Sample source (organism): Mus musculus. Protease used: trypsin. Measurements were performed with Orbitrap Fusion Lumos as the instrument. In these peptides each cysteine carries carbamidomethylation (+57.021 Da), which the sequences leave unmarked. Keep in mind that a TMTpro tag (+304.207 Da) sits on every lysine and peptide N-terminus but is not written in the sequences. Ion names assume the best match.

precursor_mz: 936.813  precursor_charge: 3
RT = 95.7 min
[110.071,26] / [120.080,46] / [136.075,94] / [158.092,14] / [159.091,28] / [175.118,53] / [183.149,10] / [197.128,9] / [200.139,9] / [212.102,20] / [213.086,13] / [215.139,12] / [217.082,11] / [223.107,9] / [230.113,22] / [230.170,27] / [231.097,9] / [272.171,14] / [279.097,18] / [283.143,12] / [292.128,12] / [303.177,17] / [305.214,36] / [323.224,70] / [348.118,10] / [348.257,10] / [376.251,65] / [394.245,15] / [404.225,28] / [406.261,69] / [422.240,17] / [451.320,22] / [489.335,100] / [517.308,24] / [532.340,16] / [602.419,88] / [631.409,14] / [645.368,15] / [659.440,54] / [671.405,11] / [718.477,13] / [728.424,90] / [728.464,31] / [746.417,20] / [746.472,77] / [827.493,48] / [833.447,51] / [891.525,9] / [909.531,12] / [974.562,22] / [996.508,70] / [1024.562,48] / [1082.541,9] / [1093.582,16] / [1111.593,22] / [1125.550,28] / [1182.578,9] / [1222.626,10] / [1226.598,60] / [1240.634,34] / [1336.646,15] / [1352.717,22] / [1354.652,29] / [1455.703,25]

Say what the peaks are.
  175.12 y1 +R
  303.18 y2 +Q
  404.23 y3 +T
  517.31 y4 +L
  645.37 y5 +Q
  746.42 y6 +T
  833.45 y7 +S
  996.51 y8 +Y
  1125.55 y9 +E
  1226.60 y10 +T
  1354.65 y11 +Q
  1455.70 y12 +T
  376.25 b1 +A
  489.34 b2 +I
  602.42 b3 +L
  659.44 b4 +G
  746.47 b5 +S
  909.53 b6 +Y
  1024.56 b7 +D
  1111.59 b8 +S
  1240.63 b9 +E
  158.09 y1-NH3
  1336.65 y11-H2O
  728.46 b5-H2O
  891.53 b6-H2O
  1093.58 b8-H2O
  1222.63 b9-H2O
  348.26 a1
  718.48 a5
  197.13 internal LT-H2O
  212.10 internal TQ-H2O
  213.09 internal TE-H2O
  215.14 internal LT
  217.08 internal SE
  230.11 internal TQ
  231.10 internal TE
  279.10 internal YD
  136.08 Y immonium
  305.21 tag ion

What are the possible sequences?
AILGSYDSELTQTEYSTQLTQR
ID confidence: 99%

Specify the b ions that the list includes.
b1, b2, b3, b4, b5, b6, b7, b8 and b9.